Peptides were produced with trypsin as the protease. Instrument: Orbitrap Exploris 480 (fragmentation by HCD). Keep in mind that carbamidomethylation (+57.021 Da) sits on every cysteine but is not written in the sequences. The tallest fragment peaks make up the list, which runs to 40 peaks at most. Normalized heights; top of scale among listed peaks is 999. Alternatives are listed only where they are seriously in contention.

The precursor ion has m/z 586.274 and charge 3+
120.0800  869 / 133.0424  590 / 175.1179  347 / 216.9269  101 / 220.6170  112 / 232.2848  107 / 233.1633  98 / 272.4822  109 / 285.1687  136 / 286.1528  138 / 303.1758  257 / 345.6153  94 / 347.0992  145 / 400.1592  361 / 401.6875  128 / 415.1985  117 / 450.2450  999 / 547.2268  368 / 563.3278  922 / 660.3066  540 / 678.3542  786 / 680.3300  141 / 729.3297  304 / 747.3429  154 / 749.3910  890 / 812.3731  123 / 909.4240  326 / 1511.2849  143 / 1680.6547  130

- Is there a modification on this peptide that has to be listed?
  None to report.

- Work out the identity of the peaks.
  120.0800 is imm. F; 133.0424 is imm. C(cam); 175.1179 is y1; 286.1528 is y2-NH3; 303.1758 is y2; 347.0992 is internal CAD; 400.1592 is b3; 450.2450 is y3; 547.2268 is b4; 563.3278 is y4; 660.3066 is b5; 678.3542 is y5; 729.3297 is b6-H2O; 747.3429 is b6; 749.3910 is y6; 909.4240 is y7

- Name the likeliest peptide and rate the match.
  FDHFLSTCADLFQR
Confidence: 99%